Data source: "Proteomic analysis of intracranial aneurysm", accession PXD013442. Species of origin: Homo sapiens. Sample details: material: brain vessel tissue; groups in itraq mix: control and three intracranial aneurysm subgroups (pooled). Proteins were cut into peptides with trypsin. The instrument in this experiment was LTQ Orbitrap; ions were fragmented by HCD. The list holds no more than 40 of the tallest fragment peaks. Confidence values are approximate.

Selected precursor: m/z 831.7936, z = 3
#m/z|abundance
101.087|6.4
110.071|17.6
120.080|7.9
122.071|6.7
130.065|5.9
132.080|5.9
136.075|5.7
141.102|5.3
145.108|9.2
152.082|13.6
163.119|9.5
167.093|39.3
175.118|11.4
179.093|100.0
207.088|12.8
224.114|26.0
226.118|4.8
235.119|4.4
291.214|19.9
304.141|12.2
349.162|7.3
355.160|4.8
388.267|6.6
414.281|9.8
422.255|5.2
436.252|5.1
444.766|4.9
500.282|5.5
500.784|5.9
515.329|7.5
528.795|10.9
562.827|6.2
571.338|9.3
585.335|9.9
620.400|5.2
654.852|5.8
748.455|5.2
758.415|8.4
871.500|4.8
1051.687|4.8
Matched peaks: immonium H 110.071; y1 175.118; b7++ 528.795; b8++ 585.335; y6 758.415; y4 515.329; b6++ 13C 500.784; b6++ 500.282; b5++ 436.252; b5 871.500
Best candidate: [iTRAQ4plex]-HPIK[Glutaryl]HQGLPQEVLNENLLR
Probability: 30%